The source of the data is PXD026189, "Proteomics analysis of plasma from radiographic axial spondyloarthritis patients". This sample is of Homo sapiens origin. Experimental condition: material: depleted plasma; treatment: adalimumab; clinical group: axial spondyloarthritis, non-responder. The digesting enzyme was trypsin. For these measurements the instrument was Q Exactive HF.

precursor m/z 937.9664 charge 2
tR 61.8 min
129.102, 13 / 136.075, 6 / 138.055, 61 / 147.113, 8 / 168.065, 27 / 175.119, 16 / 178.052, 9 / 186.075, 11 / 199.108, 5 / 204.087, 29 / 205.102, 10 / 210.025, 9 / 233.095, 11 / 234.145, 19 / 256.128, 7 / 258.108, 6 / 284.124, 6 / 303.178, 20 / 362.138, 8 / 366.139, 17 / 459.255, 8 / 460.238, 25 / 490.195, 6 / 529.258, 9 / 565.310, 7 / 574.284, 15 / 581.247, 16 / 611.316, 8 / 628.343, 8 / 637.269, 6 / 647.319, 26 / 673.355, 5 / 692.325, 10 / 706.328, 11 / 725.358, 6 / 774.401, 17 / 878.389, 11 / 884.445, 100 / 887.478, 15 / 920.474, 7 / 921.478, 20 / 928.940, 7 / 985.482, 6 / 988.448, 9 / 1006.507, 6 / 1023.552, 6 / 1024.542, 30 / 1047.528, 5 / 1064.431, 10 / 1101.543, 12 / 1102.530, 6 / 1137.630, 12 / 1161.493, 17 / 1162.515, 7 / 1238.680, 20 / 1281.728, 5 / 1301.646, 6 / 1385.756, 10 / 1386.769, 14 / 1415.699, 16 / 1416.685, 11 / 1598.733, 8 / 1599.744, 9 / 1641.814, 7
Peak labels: {"y1": 147.11, "y2": 234.15, "y4": 460.24, "y5": 574.28, "y6": 673.36, "y7": 774.40, "y8": 887.48, "y9": 1024.54, "y10": 1137.63, "y11": 1238.68, "y12": 1385.76, "b2": 233.10, "b3": 362.14, "b4": 490.20, "b5": 637.27, "b8": 988.45, "b9": 1101.54, "b11": 1301.65, "b12": 1415.70, "b14": 1641.81, "y1-H2O": 129.10, "y11-NH3^2": 611.32, "a2": 205.10, "y12 iso1": 1386.77}
Proposed peptide: TMEQFTIHLTVNPQ(deam)SK 95%
Elemental formula: C82H131N21O27S
Calculated mass: 1873.9244 Da
Error: -3.3 ppm
Matched intensity: 35%
Cleavages seen: 13 of 15
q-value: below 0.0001
Protein: Inter-alpha-trypsin inhibitor heavy chain H1 (ITIH1, P19827)
Neutral mass: 1873.918 Da
Order not shown by the fragments: T1-M2, P13-Q14